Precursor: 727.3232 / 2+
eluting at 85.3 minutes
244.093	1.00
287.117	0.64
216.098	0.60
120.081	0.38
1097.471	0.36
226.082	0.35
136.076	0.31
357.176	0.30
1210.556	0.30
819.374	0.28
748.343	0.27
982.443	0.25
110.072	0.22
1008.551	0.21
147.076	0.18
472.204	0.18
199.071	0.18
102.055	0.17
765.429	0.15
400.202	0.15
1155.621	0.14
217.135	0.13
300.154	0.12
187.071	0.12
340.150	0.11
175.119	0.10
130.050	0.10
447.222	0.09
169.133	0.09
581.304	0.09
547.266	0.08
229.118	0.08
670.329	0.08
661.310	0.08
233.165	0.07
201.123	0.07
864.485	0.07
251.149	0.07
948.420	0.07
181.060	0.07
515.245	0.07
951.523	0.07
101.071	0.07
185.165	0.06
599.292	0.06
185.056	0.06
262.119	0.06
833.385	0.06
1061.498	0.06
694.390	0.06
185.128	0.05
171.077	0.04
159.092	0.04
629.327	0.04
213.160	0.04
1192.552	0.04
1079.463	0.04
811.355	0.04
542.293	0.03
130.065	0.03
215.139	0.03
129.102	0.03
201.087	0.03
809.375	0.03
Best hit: NELDYASNFLHM (firm, 99%)
Modified residues: none
Molecular formula: C64H92N16O21S
Matched intensity: 68%
Bonds covered: 9 of 11
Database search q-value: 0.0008
Source protein: Citrate synthase (Pden_3716, A1B8D9)
Species: Paracoccus denitrificans
Assignments: 244.093 b2+, 287.117 y2+, 216.098 a2+, 120.081 immonium F, 1097.471 y9+, 226.082 b2-H2O+, 136.076 immonium Y, 357.176 b3+, 1210.556 y10+, 819.374 y7+, 748.343 y6+, 982.443 y8+, 110.072 immonium H, 472.204 b4+, 102.055 immonium E, 400.202 y3+, 340.150 b3-NH3+, 547.266 y4+, 229.118 LD internal, 661.310 y5+, 201.123 LD-CO internal, 251.149 LH internal, 262.119 NF internal, 1192.552 y10-H2O+, 1079.463 y9-H2O+

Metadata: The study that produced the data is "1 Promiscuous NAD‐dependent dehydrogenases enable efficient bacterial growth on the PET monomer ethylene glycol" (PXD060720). The material is from Paracoccus denitrificans SD1. Recorded for this sample: material: cells. The peptides come from proteins digested with trypsin. Tandem mass spectra were obtained on Orbitrap Exploris 480 by means of HCD fragmentation.